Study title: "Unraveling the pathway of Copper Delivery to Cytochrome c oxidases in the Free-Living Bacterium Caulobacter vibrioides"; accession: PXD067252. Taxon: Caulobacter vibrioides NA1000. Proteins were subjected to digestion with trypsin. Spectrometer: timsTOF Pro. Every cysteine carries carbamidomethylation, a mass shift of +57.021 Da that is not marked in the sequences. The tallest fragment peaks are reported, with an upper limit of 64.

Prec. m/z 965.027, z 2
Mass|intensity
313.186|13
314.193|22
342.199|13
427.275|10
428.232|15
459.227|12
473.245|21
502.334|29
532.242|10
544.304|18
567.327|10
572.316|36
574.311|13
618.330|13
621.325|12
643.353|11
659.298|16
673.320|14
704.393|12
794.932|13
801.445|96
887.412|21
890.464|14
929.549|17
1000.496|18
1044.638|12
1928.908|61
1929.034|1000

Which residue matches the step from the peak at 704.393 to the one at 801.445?
That is a gap of 97.052, so it matches proline (P) (residue mass 97.053).

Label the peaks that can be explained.
- b3, 342.199
- b4, 473.245
- y4, 502.334
- b5, 572.316
- b6, 643.353
- y6, 704.393
- y7, 801.445
- b8, 887.412
- y8, 929.549
- b9, 1000.496
- precursor, 1929.034

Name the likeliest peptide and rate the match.
IVEMVAEDLKPSDILTR
Confidence: 0.99

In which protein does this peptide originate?
Dihydroxy-acid dehydratase (CA606_06105, A0A290MWG7), residues 247 to 263.

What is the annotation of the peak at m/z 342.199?
The peak at m/z 342.199 is b3: the first 3 residues (IVE), charge 1+.

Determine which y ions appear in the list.
y4, y6, y7 and y8.

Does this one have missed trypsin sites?
No site was missed.